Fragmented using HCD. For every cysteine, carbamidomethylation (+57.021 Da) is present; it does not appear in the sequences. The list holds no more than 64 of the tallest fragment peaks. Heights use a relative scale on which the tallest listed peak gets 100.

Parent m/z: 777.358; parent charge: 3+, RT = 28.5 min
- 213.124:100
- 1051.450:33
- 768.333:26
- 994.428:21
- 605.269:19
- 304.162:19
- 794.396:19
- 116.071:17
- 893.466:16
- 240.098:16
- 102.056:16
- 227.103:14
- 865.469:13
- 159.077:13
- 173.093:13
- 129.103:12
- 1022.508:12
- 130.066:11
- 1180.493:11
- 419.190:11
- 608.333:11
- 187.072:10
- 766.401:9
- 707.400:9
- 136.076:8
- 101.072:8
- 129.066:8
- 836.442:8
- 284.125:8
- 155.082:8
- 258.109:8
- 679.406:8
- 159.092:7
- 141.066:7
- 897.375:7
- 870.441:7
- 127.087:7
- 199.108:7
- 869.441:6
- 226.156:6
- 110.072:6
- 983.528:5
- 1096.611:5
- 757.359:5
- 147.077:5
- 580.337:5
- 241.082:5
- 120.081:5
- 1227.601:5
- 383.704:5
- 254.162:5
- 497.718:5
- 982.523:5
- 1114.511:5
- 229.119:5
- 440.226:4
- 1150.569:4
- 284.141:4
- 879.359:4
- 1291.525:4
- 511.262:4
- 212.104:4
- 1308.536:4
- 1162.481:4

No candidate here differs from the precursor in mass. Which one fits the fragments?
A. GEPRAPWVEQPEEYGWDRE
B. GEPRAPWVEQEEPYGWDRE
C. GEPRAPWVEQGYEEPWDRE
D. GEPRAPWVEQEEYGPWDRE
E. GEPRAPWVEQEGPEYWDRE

Option E. Compare the matched b and y ions: 13 for A, 14 for B, 13 for C, 14 for D and 17 for E.

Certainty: firm
Peak labels: y8+ (1051.450), y5+ (768.333), y7+ (994.428), y4+ (605.269), y2+ (304.162), b7+ (794.396), b8+ (893.466), internal EQ-H2O (240.098), E immonium (102.056), internal EP (227.103), a8+ (865.469), a2+ (159.077), b9+ (1022.508), y9+ (1180.493), y3+ (419.190), internal PRAPW (608.333), b2+ (187.072), a7+ (766.401), internal PRAPWV (707.400), Y immonium (136.076), Q immonium (101.072), b3+ (284.125), internal GP (155.082), internal EQ (258.109), W immonium (159.092), y6+ (897.375), internal GP-CO (127.087), internal EP-CO (199.108), internal PR (254.162), y7++ (497.718), internal VE (229.119), b4+ (440.226), b10+ (1150.569), internal PW (284.141), y6-H2O+ (879.359), y10-NH3+ (1291.525), b5+ (511.262), b4-NH3++ (212.104), y9-H2O+ (1162.481)